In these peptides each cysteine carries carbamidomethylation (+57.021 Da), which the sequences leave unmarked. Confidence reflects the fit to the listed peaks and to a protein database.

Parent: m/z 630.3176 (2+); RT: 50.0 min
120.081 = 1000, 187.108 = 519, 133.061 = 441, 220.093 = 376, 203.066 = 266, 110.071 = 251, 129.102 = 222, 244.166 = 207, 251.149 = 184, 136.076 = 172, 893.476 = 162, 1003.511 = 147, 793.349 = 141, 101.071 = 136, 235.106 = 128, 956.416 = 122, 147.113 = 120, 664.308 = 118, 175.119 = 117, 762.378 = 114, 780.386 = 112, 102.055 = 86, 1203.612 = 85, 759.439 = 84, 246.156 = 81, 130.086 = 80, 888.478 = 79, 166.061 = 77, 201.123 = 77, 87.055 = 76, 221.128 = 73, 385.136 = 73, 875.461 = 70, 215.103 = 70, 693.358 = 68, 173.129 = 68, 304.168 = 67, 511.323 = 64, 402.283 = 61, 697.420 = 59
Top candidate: KASYSGVSLFSN (confidence 0.90)
Formula: C56H86N14O19
Calculated monoisotopic mass: 1258.6194 Da
Precursor error: +1.0 ppm
Backbone bonds with an ion: 5 of 11
Neutral mass: 1258.621 Da
Specificity: one end was not made by the enzyme
Residues whose order the peaks leave open: K1-V7
Fragment matches:
120.081,imm(F)
187.108,internal-VS
133.061,y1
220.093,y2
203.066,y2-NH3
136.076,imm(Y)
893.476,b9
235.106,internal-FS
762.378,b8-H2O
780.386,b8
201.123,internal-SL
87.055,imm(N)
875.461,b9-H2O
693.358,b7
173.129,internal-SL-CO

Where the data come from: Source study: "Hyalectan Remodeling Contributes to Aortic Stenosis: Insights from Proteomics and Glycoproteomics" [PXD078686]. Derived from Homo sapiens. Digestion was done with trypsin. Mass spectrometer Q Exactive HF, fragmentation HCD.